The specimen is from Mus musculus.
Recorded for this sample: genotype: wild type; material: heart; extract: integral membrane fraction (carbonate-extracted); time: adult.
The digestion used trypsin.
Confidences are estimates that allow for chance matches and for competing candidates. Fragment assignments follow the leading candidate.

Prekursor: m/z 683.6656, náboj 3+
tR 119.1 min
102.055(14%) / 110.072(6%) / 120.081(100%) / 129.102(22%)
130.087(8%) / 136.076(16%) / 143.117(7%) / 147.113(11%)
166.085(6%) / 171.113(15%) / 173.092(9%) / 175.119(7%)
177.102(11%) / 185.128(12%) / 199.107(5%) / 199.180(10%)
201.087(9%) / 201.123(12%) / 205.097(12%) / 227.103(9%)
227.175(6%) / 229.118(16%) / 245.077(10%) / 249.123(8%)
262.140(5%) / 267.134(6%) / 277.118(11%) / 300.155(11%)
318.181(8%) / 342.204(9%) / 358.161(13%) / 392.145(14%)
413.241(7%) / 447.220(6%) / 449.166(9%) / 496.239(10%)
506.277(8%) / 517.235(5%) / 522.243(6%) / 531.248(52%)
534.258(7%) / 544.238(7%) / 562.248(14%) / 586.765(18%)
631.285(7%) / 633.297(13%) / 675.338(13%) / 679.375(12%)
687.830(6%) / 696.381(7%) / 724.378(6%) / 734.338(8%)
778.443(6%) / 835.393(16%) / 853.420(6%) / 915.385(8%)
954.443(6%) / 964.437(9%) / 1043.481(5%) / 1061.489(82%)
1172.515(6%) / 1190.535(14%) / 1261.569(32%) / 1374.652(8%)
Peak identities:
* 147.113 = y1
* 262.140 = y2
* 496.239 = y4
* 633.297 = y5
* 734.338 = y6
* 835.393 = y7
* 964.437 = y8
* 1061.489 = y9
* 531.248 = y9(2+)
* 1190.535 = y10
* 1261.569 = y11
* 631.285 = y11(2+)
* 1374.652 = y12
* 687.830 = y12(2+)
* 171.113 = b2
* 318.181 = b3
* 447.220 = b4
* 562.248 = b5
* 675.338 = b6
* 129.102 = y1-18
* 130.087 = y1-17
* 1043.481 = y9-18
* 522.243 = y9-18(2+)
* 1172.515 = y10-18
* 586.765 = y10-18(2+)
* 544.238 = b5-18
* 143.117 = a2
* 534.258 = a5
* 173.092 = AE-28 internal
* 177.102 = GF-28 internal
* 185.128 = IA internal
* 199.107 = EP-28 internal
* 199.180 = LI-28 internal
* 201.087 = AE internal
* 201.123 = DL-28 internal
* 205.097 = GF internal
* 227.103 = EP internal
* 227.175 = LI internal
* 229.118 = DL internal
* 245.077 = ED internal
* 249.123 = FE-28 internal
* 277.118 = FE internal
* 342.204 = DLI internal
* 358.161 = EDL internal
* 392.145 = FED internal
* 413.241 = DLIA internal
* 449.166 = GFED internal
* 102.055 = immonium E
* 110.072 = immonium H
* 120.081 = immonium F
Sequence: LGFEDLIAEPETTHSFDK
Estimated confidence: high
Molecular formula: C92H137N21O32; Precursor mass error: +0.5 ppm; Share of listed intensity explained: 87%; Cleavages seen: 15 of 17; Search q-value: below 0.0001; Residues the ladder does not order: L1-G2, S15-F16